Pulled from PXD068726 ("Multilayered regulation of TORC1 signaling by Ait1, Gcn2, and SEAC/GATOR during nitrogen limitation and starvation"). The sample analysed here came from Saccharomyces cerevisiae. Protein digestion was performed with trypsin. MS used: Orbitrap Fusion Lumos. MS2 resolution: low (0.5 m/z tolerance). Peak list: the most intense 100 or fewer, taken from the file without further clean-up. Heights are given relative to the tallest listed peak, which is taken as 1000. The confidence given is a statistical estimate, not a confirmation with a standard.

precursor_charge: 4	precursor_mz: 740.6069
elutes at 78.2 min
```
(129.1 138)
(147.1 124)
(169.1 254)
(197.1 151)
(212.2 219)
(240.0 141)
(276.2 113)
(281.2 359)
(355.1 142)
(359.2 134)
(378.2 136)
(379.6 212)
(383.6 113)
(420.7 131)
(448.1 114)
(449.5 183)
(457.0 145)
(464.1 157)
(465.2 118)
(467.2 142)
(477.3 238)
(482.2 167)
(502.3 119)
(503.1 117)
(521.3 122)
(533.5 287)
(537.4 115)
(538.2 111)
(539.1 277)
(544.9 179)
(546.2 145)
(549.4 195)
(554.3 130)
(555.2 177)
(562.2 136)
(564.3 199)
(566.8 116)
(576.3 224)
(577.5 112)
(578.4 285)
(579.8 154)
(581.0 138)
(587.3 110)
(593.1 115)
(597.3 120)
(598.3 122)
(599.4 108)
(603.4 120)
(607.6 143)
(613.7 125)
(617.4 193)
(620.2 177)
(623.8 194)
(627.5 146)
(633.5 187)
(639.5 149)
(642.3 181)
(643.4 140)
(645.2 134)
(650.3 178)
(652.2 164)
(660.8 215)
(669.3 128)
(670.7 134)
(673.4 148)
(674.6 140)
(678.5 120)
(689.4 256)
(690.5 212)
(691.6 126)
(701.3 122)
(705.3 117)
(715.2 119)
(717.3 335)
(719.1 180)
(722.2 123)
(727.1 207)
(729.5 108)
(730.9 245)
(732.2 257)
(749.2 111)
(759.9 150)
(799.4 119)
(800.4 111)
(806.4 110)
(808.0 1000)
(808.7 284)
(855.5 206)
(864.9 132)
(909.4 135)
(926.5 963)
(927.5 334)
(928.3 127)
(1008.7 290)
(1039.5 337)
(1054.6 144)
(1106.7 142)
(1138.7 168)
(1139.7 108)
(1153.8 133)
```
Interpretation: S(ph)PNSNPAPVSNSIPGNHAVIPNHTNTSR
P(correct): 90%
Runners-up: SPNS(ph)NPAPVSNSIPGNHAVIPNHTNTSR (5%)
Modifications: phosphorylation on S1 | Elemental formula: C120H192N41O45P | Calculated mass: 2958.3734 Da | Share of listed intensity explained: 27% | Bond coverage: 8 of 27 | From protein: Phosphopantothenoylcysteine decarboxylase subunit SIS2 (SIS2, P36024) | Measured neutral mass: 2958.398 Da | Stretches of unproven order: S1-A7, P8-I13, P14-A18, P21-N22, N25-R28
Fragment matches (best match): 808.0 is y15²⁺ | 926.5 is y8 | 281.2 is b3-H3PO4 | 1039.5 is y9 | 927.5 is y8 13C | 1008.7 is y19²⁺ or b20-H2O²⁺ | 578.4 is y5 | 477.3 is y4 | 650.3 is b7-H3PO4 | 1138.7 is y10 | 482.2 is b5-H3PO4 | 1106.7 is y21²⁺ | 562.2 is b5-H2O | 715.2 is y6 | 1139.7 is y10 13C